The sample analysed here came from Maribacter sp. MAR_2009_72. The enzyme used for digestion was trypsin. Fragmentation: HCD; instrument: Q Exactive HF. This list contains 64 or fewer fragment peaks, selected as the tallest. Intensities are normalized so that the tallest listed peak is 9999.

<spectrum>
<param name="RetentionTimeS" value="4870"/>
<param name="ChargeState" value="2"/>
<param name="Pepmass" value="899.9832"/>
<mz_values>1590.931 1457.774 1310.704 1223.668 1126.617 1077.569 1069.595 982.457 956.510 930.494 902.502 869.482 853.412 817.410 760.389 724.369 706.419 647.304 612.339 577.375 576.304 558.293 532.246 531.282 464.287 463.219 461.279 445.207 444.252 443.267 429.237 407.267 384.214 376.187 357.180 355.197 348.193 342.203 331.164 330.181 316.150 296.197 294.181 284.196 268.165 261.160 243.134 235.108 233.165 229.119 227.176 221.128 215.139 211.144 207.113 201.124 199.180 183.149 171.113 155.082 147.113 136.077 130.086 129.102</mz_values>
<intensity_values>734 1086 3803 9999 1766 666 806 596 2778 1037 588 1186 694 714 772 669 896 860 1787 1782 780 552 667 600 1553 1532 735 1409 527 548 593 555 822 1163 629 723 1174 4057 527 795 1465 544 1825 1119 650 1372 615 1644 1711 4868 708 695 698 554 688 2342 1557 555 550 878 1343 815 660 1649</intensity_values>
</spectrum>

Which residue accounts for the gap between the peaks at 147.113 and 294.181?
With a residue mass of 147.068, phenylalanine (F) matches the gap of 147.068.

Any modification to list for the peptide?
No.

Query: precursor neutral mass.
Neutral mass: 1797.952 Da; formula: (m/z − 1.00728) × 2.

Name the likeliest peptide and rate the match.
FDLLSPGISYELGLFK [very high]

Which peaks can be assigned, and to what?
1223.668: y11; 229.119: int. DL; 342.203: int. DLL; 1310.704: y12; 956.510: y8; 201.124: int. LS; 294.181: y2; 612.339: y11 2+; 577.375: y5; 1126.617: y10; 233.165: int. LF-CO; 129.102: y1-H2O; 235.108: a2; 199.180: int. LL-CO; 464.287: y4; 463.219: int. YELG; 261.160: int. LF; 147.113: y1; 869.482: y7; 348.193: a3; 376.187: b3; 284.196: int. LGL; 930.494: b9; 706.419: y6; 155.082: int. PG; 647.304: int. PGISYE; 136.077: imm. Y; 1069.595: y9; 576.304: b5; 355.197: int. LSPG; 227.176: int. LL; 215.139: int. EL-CO; 130.086: y1-NH3; 268.165: int. PGI; 243.134: int. EL; 429.237: int. DLLS; 902.502: a9; 407.267: y3; 558.293: b5-H2O; 171.113: int. GI

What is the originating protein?
DUF3575 domain-containing protein (CJ263_03020, A0A223VB44, Maribacter cobaltidurans), residues 40 to 55; number of other genes with the same peptide: 1.

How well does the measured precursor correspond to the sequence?
Calculated m/z 899.9849 implies an error of -1.9 ppm.